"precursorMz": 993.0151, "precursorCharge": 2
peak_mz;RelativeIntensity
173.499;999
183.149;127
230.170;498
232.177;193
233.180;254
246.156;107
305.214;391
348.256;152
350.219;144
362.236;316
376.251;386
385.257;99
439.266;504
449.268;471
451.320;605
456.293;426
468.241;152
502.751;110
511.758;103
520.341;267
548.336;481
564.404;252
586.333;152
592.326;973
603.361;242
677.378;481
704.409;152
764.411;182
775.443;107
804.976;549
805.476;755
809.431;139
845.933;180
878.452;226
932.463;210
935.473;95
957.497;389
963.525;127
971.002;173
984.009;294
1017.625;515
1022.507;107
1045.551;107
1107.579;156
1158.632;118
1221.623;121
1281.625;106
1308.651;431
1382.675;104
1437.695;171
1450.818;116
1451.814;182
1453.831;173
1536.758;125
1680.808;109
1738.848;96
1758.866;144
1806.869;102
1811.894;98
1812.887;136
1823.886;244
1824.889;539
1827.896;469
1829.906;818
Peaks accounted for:
- 246.156: y2+ +RA
- 456.293: y4+ +PL
- 603.361: y5+ +F
- 704.409: y6+ +T
- 775.443: y7+ +A
- 963.525: y9+ +ST
- 1107.579: y11+ +GS
- 1221.623: y12+ +N
- 1308.651: y13+ +S
- 1437.695: y14+ +E
- 1536.758: y15+ +V
- 362.236: b1+ +[TMTpro]-G
- 449.268: b2+ +S
- 548.336: b3+ +V
- 677.378: b4+ +E
- 764.411: b5+ +S
- 878.452: b6+ +N
- 935.473: b7+ +G
- 1022.507: b8+ +S
- 1281.625: b11+ +STA
- 1382.675: b12+ +T
- 439.266: y4-NH3+
- 586.333: y5-NH3+
- 520.341: a3+
- 984.009: precursor-H2O++
- 305.214: intact tag
Sequences that fit:
  [TMTpro]-GSVESNGSSTATFPLRA [confident, 99%]
Formula: C78[13C]7H138N22[15N]2O30; Calculated mass: 1984.0186 Da; Share of listed intensity explained: 36%; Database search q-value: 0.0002; Source protein: Neural cell adhesion molecule L1-like protein (Chl1, M0RC17); Position in protein: 1208-1224; Organism: Rattus norvegicus

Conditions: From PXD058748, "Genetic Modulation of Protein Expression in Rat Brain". Sample: Rattus norvegicus. Recorded for this sample: material: whole brain. Peptides were generated by digestion with trypsin. Recorded with HCD fragmentation (instrument: Orbitrap Fusion).